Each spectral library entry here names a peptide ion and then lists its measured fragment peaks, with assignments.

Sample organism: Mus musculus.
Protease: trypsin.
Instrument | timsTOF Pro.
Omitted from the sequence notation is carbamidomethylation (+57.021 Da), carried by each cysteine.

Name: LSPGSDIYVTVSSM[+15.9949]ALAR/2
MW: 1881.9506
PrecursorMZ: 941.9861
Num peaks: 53
343.1790 11
356.1940 12
357.1420 28 internal-PGSD
429.2350 10
444.1710 14
470.2240 28 internal-PGSDI
485.2380 11
529.2770 29
557.2560 12 b6
633.2870 35 internal-PGSDIY
642.3440 12 a7
652.3300 16 b7-18
664.3510 22 y6
670.3400 62 b7
687.3830 13 y7-64
732.3580 39
751.3750 65 y7
783.3940 11
785.3630 35
795.3870 22
800.8850 10
810.4280 19
832.9260 12 y16-18(2+)
833.4070 39 b8
843.4240 30
850.4420 58 y8
889.4400 22
910.9650 11
913.4740 16
932.4700 56 b9
944.4920 110
951.4930 116 y9
953.5020 19
1033.5300 15 b10
1050.5640 51 y10
1099.5341 15
1133.6030 12
1213.6250 17 y11
1527.7629 11
1587.7939 15
1618.8490 38 y16-64
1620.8510 11
1657.7820 24
1682.8380 881 y16
1696.8490 11
1752.9650 15
1769.8820 78 y17
1821.9850 37
1865.9320 41
1868.9650 26
1880.9480 325
1882.9460 999 precursor
1884.9351 115
Posterior probability: 98%